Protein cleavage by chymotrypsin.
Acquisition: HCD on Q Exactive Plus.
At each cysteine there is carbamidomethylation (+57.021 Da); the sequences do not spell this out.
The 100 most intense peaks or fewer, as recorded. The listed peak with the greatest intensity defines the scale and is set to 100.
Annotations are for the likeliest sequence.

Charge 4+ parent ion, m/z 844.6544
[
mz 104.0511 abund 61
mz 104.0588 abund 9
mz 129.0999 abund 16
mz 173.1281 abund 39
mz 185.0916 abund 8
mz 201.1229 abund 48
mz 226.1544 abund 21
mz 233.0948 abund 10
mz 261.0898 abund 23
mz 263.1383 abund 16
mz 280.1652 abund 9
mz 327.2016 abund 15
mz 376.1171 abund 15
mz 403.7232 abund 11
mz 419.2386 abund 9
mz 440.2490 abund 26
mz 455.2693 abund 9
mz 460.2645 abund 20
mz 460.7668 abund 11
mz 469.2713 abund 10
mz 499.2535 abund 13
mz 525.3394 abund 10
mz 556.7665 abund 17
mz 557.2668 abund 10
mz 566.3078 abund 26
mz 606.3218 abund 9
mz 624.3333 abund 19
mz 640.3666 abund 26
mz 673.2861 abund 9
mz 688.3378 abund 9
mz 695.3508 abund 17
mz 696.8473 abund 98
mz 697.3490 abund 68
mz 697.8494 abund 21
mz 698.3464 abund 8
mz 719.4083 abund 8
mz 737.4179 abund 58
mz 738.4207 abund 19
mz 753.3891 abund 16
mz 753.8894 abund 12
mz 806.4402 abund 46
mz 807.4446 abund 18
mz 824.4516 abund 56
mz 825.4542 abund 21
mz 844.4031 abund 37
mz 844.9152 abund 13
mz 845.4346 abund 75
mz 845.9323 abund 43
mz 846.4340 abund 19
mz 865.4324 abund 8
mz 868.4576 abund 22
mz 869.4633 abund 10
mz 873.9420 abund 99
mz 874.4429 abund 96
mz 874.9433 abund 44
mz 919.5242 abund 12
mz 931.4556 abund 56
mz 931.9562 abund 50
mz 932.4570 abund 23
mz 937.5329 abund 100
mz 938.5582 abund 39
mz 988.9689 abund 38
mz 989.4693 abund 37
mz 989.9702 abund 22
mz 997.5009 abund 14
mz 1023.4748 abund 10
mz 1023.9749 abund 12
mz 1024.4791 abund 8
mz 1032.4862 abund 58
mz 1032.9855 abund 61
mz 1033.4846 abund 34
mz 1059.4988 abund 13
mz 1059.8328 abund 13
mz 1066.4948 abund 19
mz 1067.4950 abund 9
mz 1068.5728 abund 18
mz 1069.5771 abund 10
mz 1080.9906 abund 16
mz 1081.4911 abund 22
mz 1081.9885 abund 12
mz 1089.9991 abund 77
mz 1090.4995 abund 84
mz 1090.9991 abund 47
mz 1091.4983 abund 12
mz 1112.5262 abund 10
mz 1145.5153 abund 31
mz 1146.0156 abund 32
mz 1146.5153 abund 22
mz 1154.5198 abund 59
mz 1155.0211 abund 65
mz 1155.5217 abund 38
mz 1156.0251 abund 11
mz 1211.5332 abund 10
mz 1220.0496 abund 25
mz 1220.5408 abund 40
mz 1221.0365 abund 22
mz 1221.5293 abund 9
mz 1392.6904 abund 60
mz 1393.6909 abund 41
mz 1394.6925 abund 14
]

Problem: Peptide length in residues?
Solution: Residues: 30.

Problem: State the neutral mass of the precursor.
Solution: Computed: 3374.588 Da. Method: (m/z − 1.00728) × 4.

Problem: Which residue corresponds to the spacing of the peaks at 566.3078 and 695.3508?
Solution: Delta = 129.0430; match: glutamate (E) (residue mass 129.0426).

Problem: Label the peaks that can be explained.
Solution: 937.5329 (b9), 873.9420 (y15 2+), 696.8473 (y11 2+), 874.4429 (y15 2+ isotope), 1090.4995 (y19 2+ isotope), 1089.9991 (y19 2+), 697.3490 (y11 2+ isotope), 1155.0211 (y20 2+ isotope), 104.0511 (M immonium), 1032.9855 (y18 2+ isotope), 1392.6904 (y11), 1154.5198 (y20 2+), 1032.4862 (y18 2+), 737.4179 (b7), 824.4516 (b8), 931.4556 (y16 2+), 931.9562 (y16 2+ isotope), 201.1229 (b2), 1090.9991 (y19 2+ 2nd isotope), 806.4402 (b8-H2O), 874.9433 (y15 2+ 2nd isotope), 1393.6909 (y11 isotope), 1220.5408 (y21 2+ isotope), 173.1281 (a2), 988.9689 (y17 2+), 1155.5217 (y20 2+ 2nd isotope), 989.4693 (y17 2+ isotope), 1033.4846 (y18 2+ 2nd isotope), 1146.0156 (y20-H2O 2+ isotope), 1145.5153 (y20-H2O 2+), 566.3078 (y4), 640.3666 (b6), 440.2490 (int. PKVD), 1220.0496 (y21 2+), 932.4570 (y16 2+ 2nd isotope), 261.0898 (int. ME), 1221.0365 (y21 2+ 2nd isotope), 989.9702 (y17 2+ 2nd isotope), 1081.4911 (y19-H2O 2+ isotope), 1146.5153 (y20-H2O 2+ 2nd isotope), 825.4542 (b8 isotope), 226.1544 (int. PK), 697.8494 (y11 2+ 2nd isotope), 460.2645 (b9-H2O 2+), 738.4207 (b7 isotope), 1066.4948 (y8), 624.3333 (int. PKVDPS), 807.4446 (b8-H2O isotope), 1068.5728 (b10), 695.3508 (y5), 1080.9906 (y19-H2O 2+), 753.3891 (y12 2+), 263.1383 (y2), 376.1171 (int. MED), 327.2016 (int. PTK), 1394.6925 (y11 2nd isotope), 1091.4983 (y19 2+ 3rd isotope), 1023.9749 (y18-H2O 2+ isotope), 1081.9885 (y19-H2O 2+ 2nd isotope), 919.5242 (b9-H2O), 753.8894 (y12 2+ isotope), 403.7232 (b8-H2O 2+), 1156.0251 (y20 2+ 3rd isotope), 460.7668 (b9-H2O 2+ isotope), 233.0948 (int. ME-CO), 525.3394 (b5), 469.2713 (b9 2+), 1069.5771 (b10 isotope), 1023.4748 (y18-H2O 2+), 419.2386 (y3), 280.1652 (b3-H2O), 688.3378 (y11-NH3 2+), 1067.4950 (y8 isotope), 1221.5293 (y21 2+ 3rd isotope), 673.2861 (int. PSLMED), 185.0916 (int. SP), 698.3464 (int. PTKQNE), 1024.4791 (y18-H2O 2+ 2nd isotope), 865.4324 (y15-NH3 2+), 719.4083 (b7-H2O)

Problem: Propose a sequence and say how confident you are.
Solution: LSPKVDPSLMEDSDDGPSLPTKQNEEFRPF [0.99]

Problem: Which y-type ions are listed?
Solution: y2, y3, y4, y5, y8, y11, y12, y15, y16, y17, y18, y19, y20 and y21.